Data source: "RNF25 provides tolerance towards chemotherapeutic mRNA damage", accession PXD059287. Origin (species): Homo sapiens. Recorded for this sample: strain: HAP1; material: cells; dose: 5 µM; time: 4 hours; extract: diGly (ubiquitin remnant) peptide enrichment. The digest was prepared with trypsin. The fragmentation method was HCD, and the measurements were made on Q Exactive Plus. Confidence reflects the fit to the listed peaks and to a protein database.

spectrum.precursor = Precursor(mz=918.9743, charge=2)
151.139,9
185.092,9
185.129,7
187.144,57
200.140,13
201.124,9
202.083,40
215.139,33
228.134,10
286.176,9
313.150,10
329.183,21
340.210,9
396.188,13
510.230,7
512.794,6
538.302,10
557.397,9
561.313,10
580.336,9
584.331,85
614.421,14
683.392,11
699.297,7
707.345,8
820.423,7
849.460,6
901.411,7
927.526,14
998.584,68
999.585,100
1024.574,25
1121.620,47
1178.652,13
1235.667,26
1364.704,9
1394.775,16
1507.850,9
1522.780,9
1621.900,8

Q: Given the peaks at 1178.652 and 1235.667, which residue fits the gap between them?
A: Between the peaks lies a gap of 57.015, matching glycine (G), for which the residue mass is 57.021.

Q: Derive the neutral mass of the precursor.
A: Multiplying (m/z − 1.00728) by 2 gives a neutral mass of 1835.934 Da.

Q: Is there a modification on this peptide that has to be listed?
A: Yes, the peptide has a heavy SILAC label on K18.

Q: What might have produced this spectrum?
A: SNIGTEGGPPPFVPFGQK[Label:13C(6)15N(2)] 99%

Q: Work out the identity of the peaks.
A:
202.083 b2+
340.210 y3+
512.794 y9++
538.302 internal PPPFV
561.313 y10++
584.331 y5+
683.392 y6+
699.297 b8-NH3+
927.526 y8+
1024.574 y9+
1121.620 y10+
1178.652 y11+
1235.667 y12+
1364.704 y13+
1522.780 y15+

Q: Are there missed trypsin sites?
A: Missed sites: 0.

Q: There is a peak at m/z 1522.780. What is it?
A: The m/z 1522.780 peak is y15+, meaning the last 15 residues (GTEGGPPPFVPFGQK), charge 1+.

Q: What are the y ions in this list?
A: y3, y5, y6, y8, y9, y10, y11, y12, y13 and y15.

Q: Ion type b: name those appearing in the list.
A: b2.